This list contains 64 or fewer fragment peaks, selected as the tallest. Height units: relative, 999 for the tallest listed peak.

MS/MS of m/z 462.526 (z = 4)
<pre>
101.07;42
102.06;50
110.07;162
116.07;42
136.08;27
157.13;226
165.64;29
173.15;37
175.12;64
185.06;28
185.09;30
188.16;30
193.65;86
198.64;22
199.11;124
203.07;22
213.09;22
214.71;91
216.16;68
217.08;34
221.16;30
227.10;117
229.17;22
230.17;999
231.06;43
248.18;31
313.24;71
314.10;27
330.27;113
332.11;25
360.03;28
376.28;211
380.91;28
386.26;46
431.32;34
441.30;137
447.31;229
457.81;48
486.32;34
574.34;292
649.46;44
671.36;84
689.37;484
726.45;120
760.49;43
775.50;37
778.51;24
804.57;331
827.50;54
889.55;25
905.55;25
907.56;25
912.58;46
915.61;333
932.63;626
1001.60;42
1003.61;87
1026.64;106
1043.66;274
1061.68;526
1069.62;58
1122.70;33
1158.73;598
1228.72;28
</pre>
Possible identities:
1) (tmt)-KTDDPEQK(tmt)AK(tmt), fairly high, 90%
Modifications: a TMT 6/10/11-plex tag on the N-terminus, a TMT 6/10/11-plex tag on K8 and a TMT 6/10/11-plex tag on K10 | Elemental formula: C72[13C]12H142N17[15N]3O25 | Theoretical neutral mass: 1846.0769 Da | Species: Homo sapiens | Order not fixed by the main ion series: K1-D3
Peaks accounted for: 230.17 is intact tag | 932.63 is y_4 | 1158.73 is y_6 | 1061.68 is y_5 | 689.37 is b_4 | 915.61 is y_4-NH3 | 804.57 is y_3 | 574.34 is b_3 | 1043.66 is y_5-H2O | 447.31 is y_2 | 376.28 is y_1 | 441.30 is b_2-H2O | 199.11 is internal-PE-CO | 227.10 is internal-PE | 330.27 is a_1 | 671.36 is b_4-H2O | 102.06 is immonium E | 231.06 is internal-DD | 101.07 is immonium Q | 431.32 is a_2 | 217.08 is internal-TD | 486.32 is internal-QK(tmt) | 221.16 is b_2-H2O^2 | 185.09 is internal-DP-CO | 314.10 is internal-TDD-H2O | 332.11 is internal-TDD | 213.09 is internal-DP | 203.07 is internal-DD-CO

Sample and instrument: The sample comes from Homo sapiens. Recorded for this sample: strain: iPSC line with NKX2-1 GFP and SFTPC tdTomato reporters; material: iPSC-derived alveolar epithelial type 2 cells; genotype: doxycycline-inducible KRAS G12D in AAVS1; extract: whole proteome; tmt mix: doxycycline vs vehicle. Digest: trypsin. Recorded on Q Exactive HF-X. Where isotope peaks gave a fragment's charge, it was converted to its singly charged m/z.